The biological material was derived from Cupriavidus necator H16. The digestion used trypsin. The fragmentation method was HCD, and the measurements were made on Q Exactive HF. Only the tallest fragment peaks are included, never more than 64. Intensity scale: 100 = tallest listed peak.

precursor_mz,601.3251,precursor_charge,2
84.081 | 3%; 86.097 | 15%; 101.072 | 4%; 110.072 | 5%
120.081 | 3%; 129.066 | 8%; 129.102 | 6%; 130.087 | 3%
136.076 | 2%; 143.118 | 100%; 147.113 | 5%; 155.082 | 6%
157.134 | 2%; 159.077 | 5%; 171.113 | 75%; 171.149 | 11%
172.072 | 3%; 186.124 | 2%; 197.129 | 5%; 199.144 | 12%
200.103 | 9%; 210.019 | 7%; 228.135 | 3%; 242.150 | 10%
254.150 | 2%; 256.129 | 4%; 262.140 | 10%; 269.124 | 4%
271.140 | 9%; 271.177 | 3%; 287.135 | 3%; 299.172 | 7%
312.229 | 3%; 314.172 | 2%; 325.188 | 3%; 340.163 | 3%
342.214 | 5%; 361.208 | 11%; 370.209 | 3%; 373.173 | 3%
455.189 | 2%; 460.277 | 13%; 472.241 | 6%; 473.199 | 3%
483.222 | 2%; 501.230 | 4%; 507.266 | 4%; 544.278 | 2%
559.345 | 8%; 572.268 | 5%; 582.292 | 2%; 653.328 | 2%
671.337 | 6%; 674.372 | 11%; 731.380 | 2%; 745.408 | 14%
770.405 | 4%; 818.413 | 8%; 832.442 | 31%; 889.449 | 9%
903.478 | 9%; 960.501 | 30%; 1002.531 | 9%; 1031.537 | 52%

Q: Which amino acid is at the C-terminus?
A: Lysine, K.

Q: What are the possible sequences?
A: AVAGASADVVVDK - almost certain, 99%

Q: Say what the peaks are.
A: 84.081: immonium K-NH3, 101.072: internal AG-CO, 129.066: internal AG, 129.102: y(1)-H2O+, 130.087: y(1)-NH3+, 143.118: a(2)+, 147.113: y(1)+, 159.077: internal AS, 171.113: b(2)+, 171.149: internal VV-CO, 199.144: internal VV, 200.103: internal AGA, 228.135: internal VAG, 242.150: b(3)+, 262.140: y(2)+, 271.177: a(4)+, 287.135: internal AGAS, 299.172: b(4)+, 314.172: internal DVV, 342.214: a(5)+, 361.208: y(3)+, 370.209: b(5)+, 373.173: internal SADV, 460.277: y(4)+, 472.241: y(10)-NH3++, 507.266: y(11)-H2O++, 559.345: y(5)+, 674.372: y(6)+, 745.408: y(7)+, 832.442: y(8)+, 903.478: y(9)+, 960.501: y(10)+, 1031.537: y(11)+

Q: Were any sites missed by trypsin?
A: The peptide contains none.

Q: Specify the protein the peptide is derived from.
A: Pilus assembly protein PilN (E6A55_33995, A0AAE5ZPE6), residues 271 to 283; the same sequence is also encoded elsewhere (other genes: 1).